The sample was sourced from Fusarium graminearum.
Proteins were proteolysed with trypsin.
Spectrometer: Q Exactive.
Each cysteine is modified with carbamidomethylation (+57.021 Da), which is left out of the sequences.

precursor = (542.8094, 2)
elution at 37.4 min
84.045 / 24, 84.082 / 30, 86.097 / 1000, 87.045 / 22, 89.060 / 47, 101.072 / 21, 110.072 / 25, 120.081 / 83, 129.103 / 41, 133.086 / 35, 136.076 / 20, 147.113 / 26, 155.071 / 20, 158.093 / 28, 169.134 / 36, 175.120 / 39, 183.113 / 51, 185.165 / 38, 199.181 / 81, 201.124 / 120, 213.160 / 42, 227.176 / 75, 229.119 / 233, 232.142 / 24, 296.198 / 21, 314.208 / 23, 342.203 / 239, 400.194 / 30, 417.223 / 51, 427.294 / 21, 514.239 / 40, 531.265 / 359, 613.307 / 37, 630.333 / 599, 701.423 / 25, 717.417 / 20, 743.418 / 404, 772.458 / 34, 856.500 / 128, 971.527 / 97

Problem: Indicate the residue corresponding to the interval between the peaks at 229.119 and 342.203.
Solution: Observed 113.084, residue mass 113.084, matched to leucine or isoleucine (L/I).

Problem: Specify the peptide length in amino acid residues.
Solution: The peptide has 10 residues.

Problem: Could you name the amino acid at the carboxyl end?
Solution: Arginine, symbol R.

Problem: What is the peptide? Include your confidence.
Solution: LDILVNNAGR (confidence 0.99)

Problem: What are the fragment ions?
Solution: 86.10 = immonium L/I, 158.09 = y1-NH3+, 175.12 = y1+, 185.17 = internal LV-CO, 199.18 = internal IL-CO, 201.12 = a2+, 213.16 = internal LV, 227.18 = internal IL, 229.12 = b2+, 232.14 = y2+, 314.21 = a3+, 342.20 = b3+, 400.19 = y4-NH3+, 417.22 = y4+, 514.24 = y5-NH3+, 531.27 = y5+, 613.31 = y6-NH3+, 630.33 = y6+, 743.42 = y7+, 856.50 = y8+, 971.53 = y9+

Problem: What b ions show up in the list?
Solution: b2 and b3.